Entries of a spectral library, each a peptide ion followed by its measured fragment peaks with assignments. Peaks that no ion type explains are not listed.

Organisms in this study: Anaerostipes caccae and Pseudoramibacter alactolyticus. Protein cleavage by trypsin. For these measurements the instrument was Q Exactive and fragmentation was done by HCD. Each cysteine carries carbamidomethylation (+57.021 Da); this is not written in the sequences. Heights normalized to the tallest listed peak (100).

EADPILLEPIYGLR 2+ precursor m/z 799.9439
#1 136.075;5 immonium Y
#2 173.092;4 a2
#3 175.118;7 y1
#4 183.076;6 b2-H2O
#5 183.149;43 int(PI-CO)
#6 185.092;3 int(DP-CO)
#7 199.180;4 int(IL-CO)
#8 211.144;30 int(PI)
#9 213.087;4 int(DP)
#10 227.175;4 int(IL)
#11 284.124;3 int(ADP)
#12 298.102;11 b3-H2O
#13 316.114;6 b3
#14 324.227;22 int(PIL)
#15 326.171;13 int(DPI)
#16 340.188;3 int(LEP)
#17 345.224;4 y3
#18 395.154;13 b4-H2O
#19 413.166;6 b4
#20 437.313;5 int(PILL)
#21 439.257;5 int(DPIL)
#22 453.272;3 int(LLEP)
#23 491.264;3 y4-NH3
#24 498.254;3 a5
#25 526.251;12 b5
#26 566.354;6 int(PILLE)
#27 621.323;3 b6-H2O
#28 639.336;11 b6
#29 642.391;5 y11++
#30 718.425;100 y6
#31 752.418;7 b7
#32 829.464;6 y7-H2O
#33 847.466;71 y7
#34 960.550;96 y8
#35 1073.634;95 y9
#36 1186.712;13 y10
#37 1283.769;27 y11
#38 1398.801;4 y12
Confidence: very high, 99%

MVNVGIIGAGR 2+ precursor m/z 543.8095
#1 86.097;17 immonium L/I
#2 87.056;7 immonium N
#3 104.053;30 immonium M
#4 175.119;6 y1
#5 186.124;20 int(VN-CO)
#6 203.122;72 a2
#7 214.119;19 int(VN)
#8 231.116;28 b2
#9 232.140;4 y2
#10 271.140;7 int(NVG)
#11 343.173;4 y4-NH3
#12 345.159;41 b3
#13 360.199;20 y4
#14 456.261;3 y5-NH3
#15 473.283;27 y5
#16 586.368;10 y6
#17 626.358;4 y7-NH3
#18 643.389;100 y7
#19 742.458;22 y8
#20 856.501;59 y9
Confidence: very high, 99%

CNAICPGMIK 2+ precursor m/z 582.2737
#1 84.081;24 immonium K-NH3
#2 86.097;100 immonium L/I
#3 87.056;7 immonium N
#4 104.053;13 immonium M
#5 129.103;30 y1-H2O
#6 130.087;27 y1-NH3
#7 133.043;54 a1
#8 147.113;26 y1
#9 155.082;9 int(PG)
#10 157.134;7 int(AI-CO)
#11 185.128;6 int(AI)
#12 186.087;6 int(NA)
#13 258.055;27 b2-NH3
#14 260.197;15 y2
#15 275.081;58 b2
#16 286.122;15 int(PGM)
#17 315.113;10 int(CPG)
#18 329.091;18 b3-NH3
#19 346.118;57 b3
#20 399.206;8 int(PGMI)
#21 442.174;6 b4-NH3
#22 446.152;13 int(CPGM)
#23 448.258;10 y4
#24 545.312;78 y5
#25 688.317;12 y6-NH3
#26 705.342;58 y6
#27 818.430;33 y7
#28 889.467;30 y8
Confidence: very high, 99%

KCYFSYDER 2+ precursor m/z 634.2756
#1 101.107;13 a1
#2 120.081;25 immonium F
#3 133.043;12 immonium C(cam)
#4 136.076;18 immonium Y
#5 158.093;8 y1-NH3
#6 175.120;27 y1
#7 271.123;9 b2-H2O
#8 272.107;11 b2-NH3
#9 289.133;15 b2
#10 304.162;100 y2
#11 625.755;8 parent-NH3++
#12 669.285;27 y5
#13 816.352;46 y6
#14 964.380;12 b7
#15 979.416;79 y7
#16 1139.446;82 y8
Confidence: very high, 99%